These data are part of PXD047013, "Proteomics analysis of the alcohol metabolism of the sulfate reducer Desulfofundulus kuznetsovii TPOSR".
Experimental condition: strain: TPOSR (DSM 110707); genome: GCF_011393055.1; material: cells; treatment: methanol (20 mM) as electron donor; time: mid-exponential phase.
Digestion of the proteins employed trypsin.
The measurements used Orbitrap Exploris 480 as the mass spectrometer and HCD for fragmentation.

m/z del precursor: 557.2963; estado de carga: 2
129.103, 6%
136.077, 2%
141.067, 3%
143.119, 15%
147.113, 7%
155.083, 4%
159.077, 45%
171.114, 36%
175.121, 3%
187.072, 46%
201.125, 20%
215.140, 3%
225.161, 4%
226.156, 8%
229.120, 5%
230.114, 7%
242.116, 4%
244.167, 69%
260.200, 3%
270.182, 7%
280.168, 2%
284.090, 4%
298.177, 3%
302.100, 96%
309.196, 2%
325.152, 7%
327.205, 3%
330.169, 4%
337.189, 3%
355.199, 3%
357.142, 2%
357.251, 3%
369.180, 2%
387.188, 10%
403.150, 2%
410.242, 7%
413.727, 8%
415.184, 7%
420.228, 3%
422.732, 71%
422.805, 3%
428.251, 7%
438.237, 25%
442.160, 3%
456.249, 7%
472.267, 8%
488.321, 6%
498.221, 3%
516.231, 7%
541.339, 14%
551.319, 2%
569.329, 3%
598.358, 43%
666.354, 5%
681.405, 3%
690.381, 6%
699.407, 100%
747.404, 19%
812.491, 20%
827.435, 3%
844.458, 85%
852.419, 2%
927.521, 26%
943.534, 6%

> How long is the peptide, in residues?
11 residues in total.

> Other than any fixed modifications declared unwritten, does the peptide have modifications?
No modification to report.

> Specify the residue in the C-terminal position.
Residue: lysine (K).

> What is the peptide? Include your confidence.
1. DADITGPSIPK [0.99]

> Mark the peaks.
147.113 y1, 244.167 y2, 357.251 y3, 541.339 y5, 598.358 y6, 699.407 y7, 812.491 y8, 927.521 y9, 187.072 b2, 302.100 b3, 415.184 b4, 516.231 b5, 129.103 y1-18, 226.156 y2-18, 284.090 b3-18, 498.221 b5-18, 852.419 b9-18, 159.077 a2, 387.188 a4, 155.083 internal GP, 201.125 internal SI, 215.140 internal IT, 229.120 internal DI, 242.116 internal GPS, 280.168 internal PSI-18, 298.177 internal PSI, 330.169 internal DIT, 355.199 internal GPSI

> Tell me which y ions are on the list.
y1, y2, y3, y5, y6, y7, y8 and y9.